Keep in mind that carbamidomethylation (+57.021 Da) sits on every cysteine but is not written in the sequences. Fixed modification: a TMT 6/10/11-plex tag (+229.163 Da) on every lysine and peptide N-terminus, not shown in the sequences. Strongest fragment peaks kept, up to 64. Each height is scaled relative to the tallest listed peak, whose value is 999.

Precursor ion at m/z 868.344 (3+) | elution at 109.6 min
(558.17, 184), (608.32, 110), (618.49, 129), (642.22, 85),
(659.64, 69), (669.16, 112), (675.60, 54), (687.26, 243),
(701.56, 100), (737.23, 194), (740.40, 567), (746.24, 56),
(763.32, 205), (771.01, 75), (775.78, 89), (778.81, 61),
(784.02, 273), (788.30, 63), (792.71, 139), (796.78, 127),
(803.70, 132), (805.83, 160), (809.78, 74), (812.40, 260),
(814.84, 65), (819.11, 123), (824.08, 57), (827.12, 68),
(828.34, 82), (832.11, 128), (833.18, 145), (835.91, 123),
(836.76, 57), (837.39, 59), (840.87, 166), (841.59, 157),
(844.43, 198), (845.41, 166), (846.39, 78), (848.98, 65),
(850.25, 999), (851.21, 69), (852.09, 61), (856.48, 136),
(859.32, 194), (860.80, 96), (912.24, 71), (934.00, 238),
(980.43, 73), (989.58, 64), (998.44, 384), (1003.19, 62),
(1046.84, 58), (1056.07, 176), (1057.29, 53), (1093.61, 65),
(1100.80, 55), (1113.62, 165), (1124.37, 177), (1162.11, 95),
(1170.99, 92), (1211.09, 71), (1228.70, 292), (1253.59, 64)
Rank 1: DLGHPVEEEDESGDQEDDDDE [0.99]
Modifications: only the fixed ones | Calculated mass: 2602.0153 Da | Explained intensity: 36% | Backbone bonds with an ion: 11 of 20 | Specificity: one end was not made by the enzyme | Residues whose order the peaks leave open: D1-E9, D14-Q15
Fragment matches: y5 at 608.32 | b9++ at 618.49 | y6 at 737.23 | b11++ at 740.40 | b12++ at 784.02 | b13++ at 812.40 | b15++ at 934.00 | y8 at 980.43 | b16++ at 998.44 | b17++ at 1056.07 | b18++ at 1113.62 | y10 at 1124.37 | b19-H2O++ at 1162.11 | b19++ at 1170.99 | b20++ at 1228.70 | y11 at 1253.59

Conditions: Source species: Rattus norvegicus. Sample details: strain: Han Wistar (RjHan:WI); time: 12 weeks on diet; diet: CDAA and CSAA animals mixed in one TMT plex. Cleaved with trypsin. Acquisition: CID on Orbitrap Fusion Lumos. Expect fragment mass errors of up to 0.5 m/z.